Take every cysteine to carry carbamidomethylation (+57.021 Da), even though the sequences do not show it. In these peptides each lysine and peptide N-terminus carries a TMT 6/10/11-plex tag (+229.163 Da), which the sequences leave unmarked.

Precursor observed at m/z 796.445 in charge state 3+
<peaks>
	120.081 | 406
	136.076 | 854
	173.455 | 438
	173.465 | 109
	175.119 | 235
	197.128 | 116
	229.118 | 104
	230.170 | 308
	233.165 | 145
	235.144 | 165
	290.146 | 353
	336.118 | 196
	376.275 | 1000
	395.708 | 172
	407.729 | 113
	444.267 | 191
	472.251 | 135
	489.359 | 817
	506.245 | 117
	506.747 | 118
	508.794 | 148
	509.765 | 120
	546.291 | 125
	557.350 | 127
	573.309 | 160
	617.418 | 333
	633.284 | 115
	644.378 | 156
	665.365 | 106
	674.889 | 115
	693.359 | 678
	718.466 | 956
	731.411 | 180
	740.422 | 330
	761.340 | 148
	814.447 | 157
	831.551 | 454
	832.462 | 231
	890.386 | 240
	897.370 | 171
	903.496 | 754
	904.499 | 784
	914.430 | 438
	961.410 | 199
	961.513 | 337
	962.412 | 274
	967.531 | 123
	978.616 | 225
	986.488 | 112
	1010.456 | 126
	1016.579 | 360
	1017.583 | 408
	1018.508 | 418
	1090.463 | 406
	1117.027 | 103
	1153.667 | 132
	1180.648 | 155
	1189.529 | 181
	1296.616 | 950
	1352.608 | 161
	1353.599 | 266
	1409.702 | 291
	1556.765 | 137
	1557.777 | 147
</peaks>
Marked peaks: 376.28 (y1 +K), 489.36 (y2 +L), 617.42 (y3 +Q), 718.47 (y4 +T), 831.55 (y5 +I), 978.62 (y6 +F), 444.27 (b2 +VD), 557.35 (b3 +I), 644.38 (b4 +S), 731.41 (b5 +S), 832.46 (b6 +T), 961.51 (b7 +E), 1296.62 (b10 +GYD), 1409.70 (b11 +L), 1556.77 (b12 +F), 814.45 (b6-H2O), 229.12 (internal-DI), 336.12 (internal-GYD), 120.08 (imm. F), 136.08 (imm. Y), 230.17 (cleaved tag), 1557.78 (b12 isotope)
Likeliest peptide: VDISSTEGYDLFITQLK
Confidence: 99%
Formula: C103[13C]8H177N21[15N]2O34
Calculated mass: 2386.3037 Da
Bonds covered: 13 of 16
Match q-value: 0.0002
Source protein: Dual E2 ubiquitin-conjugating enzyme/E3 ubiquitin-protein ligase BIRC6 (BIRC6, Q9NR09)
Neutral mass: 2386.313 Da
Another precursor seems to contribute: DVEPEDPMFLMDPFAIHR/3 at m/z 796.72, with 175.12 (y1), 573.31 (b3), 740.42 (y6), 914.43 (b6), 986.49 (y8)

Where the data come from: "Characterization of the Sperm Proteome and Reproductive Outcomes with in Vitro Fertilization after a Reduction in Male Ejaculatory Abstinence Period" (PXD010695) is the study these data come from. Species sampled: Homo sapiens. Experimental condition: material: sperm from semen; clinical group: normal. Digestion was done with trypsin. The fragmentation method was HCD, and the measurements were made on Orbitrap Fusion.